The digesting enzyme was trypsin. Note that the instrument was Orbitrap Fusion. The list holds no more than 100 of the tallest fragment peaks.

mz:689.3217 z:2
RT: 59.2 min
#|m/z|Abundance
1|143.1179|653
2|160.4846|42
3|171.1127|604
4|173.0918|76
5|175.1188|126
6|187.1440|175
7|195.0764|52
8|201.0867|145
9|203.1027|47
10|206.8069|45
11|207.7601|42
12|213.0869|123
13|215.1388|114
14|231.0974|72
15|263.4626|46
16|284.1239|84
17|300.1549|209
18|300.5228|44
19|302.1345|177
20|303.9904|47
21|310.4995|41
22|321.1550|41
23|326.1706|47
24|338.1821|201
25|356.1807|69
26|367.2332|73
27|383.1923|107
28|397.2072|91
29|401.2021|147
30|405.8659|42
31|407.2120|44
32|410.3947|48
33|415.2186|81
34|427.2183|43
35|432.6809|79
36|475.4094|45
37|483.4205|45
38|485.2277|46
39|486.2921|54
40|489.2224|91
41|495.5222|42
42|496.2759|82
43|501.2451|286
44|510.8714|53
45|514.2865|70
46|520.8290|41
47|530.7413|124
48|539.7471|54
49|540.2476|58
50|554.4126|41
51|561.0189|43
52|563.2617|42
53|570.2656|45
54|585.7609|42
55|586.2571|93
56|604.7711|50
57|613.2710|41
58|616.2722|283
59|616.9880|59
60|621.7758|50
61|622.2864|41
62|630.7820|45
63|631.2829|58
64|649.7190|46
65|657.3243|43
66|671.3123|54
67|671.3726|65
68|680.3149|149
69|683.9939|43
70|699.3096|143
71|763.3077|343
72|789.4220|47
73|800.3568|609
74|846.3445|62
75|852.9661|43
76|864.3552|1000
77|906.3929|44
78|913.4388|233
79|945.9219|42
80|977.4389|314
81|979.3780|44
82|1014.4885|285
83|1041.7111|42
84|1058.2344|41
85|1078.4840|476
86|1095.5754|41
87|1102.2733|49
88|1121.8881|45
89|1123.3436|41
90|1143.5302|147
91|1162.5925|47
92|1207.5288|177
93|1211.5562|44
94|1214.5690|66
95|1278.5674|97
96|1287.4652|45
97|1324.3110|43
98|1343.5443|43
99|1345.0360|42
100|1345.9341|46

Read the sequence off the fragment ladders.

Precursor m/z = 689.3217, charge = 2+, neutral mass = 1376.629 Da.

Take water plus a proton (19.018) as the start and read the y series from the C-terminus:
y1 175.1188: +156.1010 = R
y2 338.1821: +163.0633 = Y
y3 501.2451: +163.0630 = Y
y4 616.2722: +115.0271 = D
y5 763.3077: +147.0355 = M(+15.99)
y6 864.3552: +101.0475 = T
y7 977.4389: +113.0837 = L/I
y8 1078.4840: +101.0451 = T
y9 1207.5288: +129.0448 = E
y10 1278.5674: +71.0386 = A
Remainder from the last y ion to MH+: 99.07 = V

b series (read from the N-terminus; start 1.007, a proton):
b2 171.1127: +170.1054 = a gap (could be A + V, or G + L/I, in either order)
b3 300.1549: +129.0422 = E
b4 401.2021: +101.0472 = T
b5 514.2865: +113.0844 = L/I

Record: peptide VAETLTM[Oxidation]DYYR, matched; mass 1376.628 Da, calculated. Note that the steps do not separate L from I.

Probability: 99%
Peak labels: y1 = 175.12, y2 = 338.18, y3 = 501.25, y4 = 616.27, y5 = 763.31, y6 = 864.36, y6(2+) = 432.68, y7 = 977.44, y7(2+) = 489.22, y8 = 1078.48, y8(2+) = 539.75, y9 = 1207.53, y10 = 1278.57, b2 = 171.11, b3 = 300.15, b4 = 401.20, b5 = 514.29, y2-NH3 = 321.16, y5-CH4SO = 699.31, y6-CH4SO = 800.36, y6-H2O = 846.34, y7-CH4SO = 913.44, y8-CH4SO = 1014.49, y8-H2O(2+) = 530.74, y9-CH4SO = 1143.53, y10-CH4SO = 1214.57, y10-H2O(2+) = 630.78, b4-H2O = 383.19, b5-H2O = 496.28, a2 = 143.12, a5 = 486.29, precursor-CH4SO(2+) = 657.32, precursor-H2O(2+) = 680.31, internal AE-CO = 173.09, internal TL-CO = 187.14, internal AE = 201.09, internal ET-CO = 203.10, internal ET-H2O = 213.09, internal TL = 215.14, internal ET = 231.10, internal AET-H2O = 284.12, internal AET = 302.13, internal AETL = 415.22, y8(2+) isotope = 540.25, y10-H2O(2+) isotope = 631.28